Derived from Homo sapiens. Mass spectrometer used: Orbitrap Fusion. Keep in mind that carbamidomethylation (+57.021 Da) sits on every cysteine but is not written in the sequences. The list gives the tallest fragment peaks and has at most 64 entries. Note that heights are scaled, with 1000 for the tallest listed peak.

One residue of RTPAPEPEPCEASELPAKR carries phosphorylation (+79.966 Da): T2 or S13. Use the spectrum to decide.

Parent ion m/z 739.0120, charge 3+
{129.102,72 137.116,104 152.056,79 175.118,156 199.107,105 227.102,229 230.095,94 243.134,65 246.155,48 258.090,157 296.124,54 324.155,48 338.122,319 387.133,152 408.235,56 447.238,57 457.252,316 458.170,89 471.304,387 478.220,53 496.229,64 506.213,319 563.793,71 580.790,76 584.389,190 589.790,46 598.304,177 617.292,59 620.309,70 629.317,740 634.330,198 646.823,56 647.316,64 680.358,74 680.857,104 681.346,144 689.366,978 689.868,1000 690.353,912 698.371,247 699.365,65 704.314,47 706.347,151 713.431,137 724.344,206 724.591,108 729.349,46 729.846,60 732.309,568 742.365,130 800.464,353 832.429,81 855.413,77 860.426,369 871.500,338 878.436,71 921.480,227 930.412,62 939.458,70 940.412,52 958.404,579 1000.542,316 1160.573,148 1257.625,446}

Agreement with y11(2+) at 629.317, b6 at 732.309 and b8 at 958.404 is found for T2 but not for S13. The modification resides on T2; written in full, RT[Phospho]PAPEPEPCEASELPAKR.

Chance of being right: 99%
What each peak is: 629.317 y11(2+) | 958.404 b8 | 732.309 b6 | 1257.625 y11 | 471.304 y4 | 860.426 b8-H3PO4 | 800.464 y7 | 871.500 y8 | 506.213 b4 | 338.122 b2 | 1000.542 y9 | 227.102 internal-PE | 634.330 b6-H3PO4 | 584.389 y5 | 258.090 internal-PC | 175.118 y1 | 387.133 internal-EPC | 706.347 precursor-H3PO4(3+) | 1160.573 y10 | 713.431 y6 | 742.365 y13(2+) | 199.107 internal-PE-CO | 230.095 internal-PC-CO | 458.170 internal-PCEA | 855.413 y15(2+) | 580.790 y10(2+) | 620.309 y11-H2O(2+) | 939.458 y17(2+) | 243.134 internal-EL | 930.412 a8 | 408.235 b4-H3PO4 | 478.220 a4 | 324.155 internal-PEP | 704.314 a6